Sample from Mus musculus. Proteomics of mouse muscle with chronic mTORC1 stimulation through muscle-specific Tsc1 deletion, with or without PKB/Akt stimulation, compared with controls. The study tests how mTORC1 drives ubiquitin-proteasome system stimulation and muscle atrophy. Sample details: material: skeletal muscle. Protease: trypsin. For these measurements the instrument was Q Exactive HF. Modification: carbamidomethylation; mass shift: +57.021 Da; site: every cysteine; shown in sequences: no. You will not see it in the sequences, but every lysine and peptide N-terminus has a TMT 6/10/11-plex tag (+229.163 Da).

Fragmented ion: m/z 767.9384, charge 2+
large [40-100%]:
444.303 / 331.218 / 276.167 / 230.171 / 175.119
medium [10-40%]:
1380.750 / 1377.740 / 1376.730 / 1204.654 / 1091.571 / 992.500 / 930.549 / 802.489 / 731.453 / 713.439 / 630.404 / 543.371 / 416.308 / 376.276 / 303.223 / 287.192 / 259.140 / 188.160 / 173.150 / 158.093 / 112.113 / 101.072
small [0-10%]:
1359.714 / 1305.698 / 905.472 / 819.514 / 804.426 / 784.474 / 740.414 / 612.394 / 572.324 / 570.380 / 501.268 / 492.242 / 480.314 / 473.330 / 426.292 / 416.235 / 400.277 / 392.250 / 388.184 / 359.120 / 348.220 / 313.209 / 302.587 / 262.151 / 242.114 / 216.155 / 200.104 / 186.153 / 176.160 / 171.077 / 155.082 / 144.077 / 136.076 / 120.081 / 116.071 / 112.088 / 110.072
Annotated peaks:
| m/z | ion |
|---|---|
| 101.072 | imm(Q) |
| 112.088 | imm(R-NH3) |
| 158.093 | y(1)-NH3 |
| 175.119 | y(1) |
| 200.104 | int(AQ) |
| 230.171 | tag ion |
| 259.140 | y(2)-NH3 |
| 276.167 | y(2) |
| 303.223 | a(1) |
| 331.218 | b(1) |
| 388.184 | y(3)-NH3 |
| 416.308 | a(2) |
| 426.292 | b(2)-H2O |
| 444.303 | b(2) |
| 492.242 | y(4) |
| 543.371 | b(3) |
| 612.394 | b(4)-H2O |
| 630.404 | b(4) |
| 713.439 | b(5)-H2O |
| 731.453 | b(5) |
| 784.474 | b(6)-H2O |
| 802.489 | b(6) |
| 804.426 | y(7) |
| 905.472 | y(8) |
| 930.549 | b(7) |
| 992.500 | y(9) |
| 1091.571 | y(10) |
| 1204.654 | y(11) |
Shortlist: {"TIVSTAQISETR": 0.99}
Calculated mass: 1533.8565 Da
Mass error: +3.7 ppm
Explained intensity: 68%
Bonds covered: 10 of 11
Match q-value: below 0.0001
Organism: Mus musculus